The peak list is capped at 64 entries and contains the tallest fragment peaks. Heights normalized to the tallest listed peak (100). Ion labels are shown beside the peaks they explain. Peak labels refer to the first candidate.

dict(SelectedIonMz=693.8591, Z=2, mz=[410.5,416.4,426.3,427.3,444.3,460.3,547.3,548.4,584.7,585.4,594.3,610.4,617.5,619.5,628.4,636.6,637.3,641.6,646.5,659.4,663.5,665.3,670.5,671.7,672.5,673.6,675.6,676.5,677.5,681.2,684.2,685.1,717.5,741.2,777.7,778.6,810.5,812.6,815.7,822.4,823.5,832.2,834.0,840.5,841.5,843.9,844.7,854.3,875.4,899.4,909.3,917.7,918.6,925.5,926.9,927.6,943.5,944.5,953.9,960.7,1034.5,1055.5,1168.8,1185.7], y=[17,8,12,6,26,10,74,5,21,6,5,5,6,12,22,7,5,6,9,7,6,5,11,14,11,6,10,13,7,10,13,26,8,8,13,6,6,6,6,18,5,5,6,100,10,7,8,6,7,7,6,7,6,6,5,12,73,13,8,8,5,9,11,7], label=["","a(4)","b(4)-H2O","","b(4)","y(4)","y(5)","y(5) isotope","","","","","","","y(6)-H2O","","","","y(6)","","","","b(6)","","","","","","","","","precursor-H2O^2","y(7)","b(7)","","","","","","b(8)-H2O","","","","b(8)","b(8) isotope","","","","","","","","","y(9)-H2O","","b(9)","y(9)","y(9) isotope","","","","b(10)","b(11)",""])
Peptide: QESVPEAVSQLSL (99%)
Modifications: none
Calculated monoisotopic mass: 1385.7038 Da
Cleavages seen: 7 of 12
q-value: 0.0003

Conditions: The study's record names Bathymodiolus thermophilus and Bathymodiolus azoricus. Experimental condition: material: gill tissue. Digestion of the proteins employed trypsin. Fragment masses are of low resolution, good to about 0.5 m/z.